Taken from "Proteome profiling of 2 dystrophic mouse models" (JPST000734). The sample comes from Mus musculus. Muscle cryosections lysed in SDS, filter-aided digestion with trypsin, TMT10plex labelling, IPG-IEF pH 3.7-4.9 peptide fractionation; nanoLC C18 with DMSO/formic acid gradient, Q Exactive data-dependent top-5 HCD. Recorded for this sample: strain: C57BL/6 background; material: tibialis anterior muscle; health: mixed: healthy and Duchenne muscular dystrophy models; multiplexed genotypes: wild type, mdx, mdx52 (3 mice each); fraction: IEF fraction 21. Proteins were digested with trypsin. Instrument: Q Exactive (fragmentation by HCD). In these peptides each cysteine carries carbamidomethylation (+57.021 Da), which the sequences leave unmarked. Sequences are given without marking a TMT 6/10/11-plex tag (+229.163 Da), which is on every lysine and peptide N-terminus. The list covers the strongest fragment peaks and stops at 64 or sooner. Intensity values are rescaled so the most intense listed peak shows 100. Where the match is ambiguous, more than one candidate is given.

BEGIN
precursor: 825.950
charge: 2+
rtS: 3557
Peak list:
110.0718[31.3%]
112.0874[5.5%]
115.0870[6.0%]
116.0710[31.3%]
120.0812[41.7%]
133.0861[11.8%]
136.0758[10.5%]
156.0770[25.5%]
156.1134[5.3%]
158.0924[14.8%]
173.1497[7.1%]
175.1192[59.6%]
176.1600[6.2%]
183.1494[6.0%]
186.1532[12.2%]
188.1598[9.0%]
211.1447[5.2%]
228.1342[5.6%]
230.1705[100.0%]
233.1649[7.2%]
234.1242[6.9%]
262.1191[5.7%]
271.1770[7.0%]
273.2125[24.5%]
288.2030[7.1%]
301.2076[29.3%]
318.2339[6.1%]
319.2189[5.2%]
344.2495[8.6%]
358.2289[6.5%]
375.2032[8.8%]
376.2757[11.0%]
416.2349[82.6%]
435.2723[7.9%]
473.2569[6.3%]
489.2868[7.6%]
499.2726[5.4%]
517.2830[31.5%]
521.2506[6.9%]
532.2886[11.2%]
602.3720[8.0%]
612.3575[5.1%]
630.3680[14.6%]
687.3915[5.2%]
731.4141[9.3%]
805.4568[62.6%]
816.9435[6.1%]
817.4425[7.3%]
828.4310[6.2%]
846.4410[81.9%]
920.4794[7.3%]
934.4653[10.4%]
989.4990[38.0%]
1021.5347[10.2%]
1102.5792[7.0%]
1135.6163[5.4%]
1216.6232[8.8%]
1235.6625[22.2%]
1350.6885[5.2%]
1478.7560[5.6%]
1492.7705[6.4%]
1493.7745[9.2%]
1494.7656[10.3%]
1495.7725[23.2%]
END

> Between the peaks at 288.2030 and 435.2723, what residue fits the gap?
The residue mass of phenylalanine (F) is 147.0684, which matches the gap of 147.0693.

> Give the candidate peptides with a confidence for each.
ADTLTDE[Methyl]INFLR - high

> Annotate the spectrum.
112.0874 -> imm. R-NH3; 120.0812 -> imm. F; 158.0924 -> y1-NH3; 175.1192 -> y1; 228.1342 -> internal-IN; 230.1705 -> cleaved tag; 234.1242 -> internal-NF-CO; 262.1191 -> internal-NF; 271.1770 -> y2-NH3; 273.2125 -> a1; 288.2030 -> y2; 301.2076 -> b1; 375.2032 -> internal-INF; 416.2349 -> b2; 435.2723 -> y3; 489.2868 -> a3; 499.2726 -> b3-H2O; 517.2830 -> b3; 532.2886 -> y4-NH3; 602.3720 -> a4; 612.3575 -> b4-H2O; 630.3680 -> b4; 731.4141 -> b5; 805.4568 -> y6; 816.9435 -> p-H2O++; 817.4425 -> p-NH3++; 828.4310 -> b6-H2O; 846.4410 -> b6; 920.4794 -> y7; 989.4990 -> b7; 1021.5347 -> y8; 1102.5792 -> b8; 1216.6232 -> b9; 1235.6625 -> y10; 1350.6885 -> y11

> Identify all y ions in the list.
y1, y2, y3, y6, y7, y8, y10 and y11.

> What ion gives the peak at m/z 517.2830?
m/z 517.2830 corresponds to b3, i.e. the first 3 residues (ADT), charge 1+.

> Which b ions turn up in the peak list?
b1, b2, b3, b4, b5, b6, b7, b8 and b9.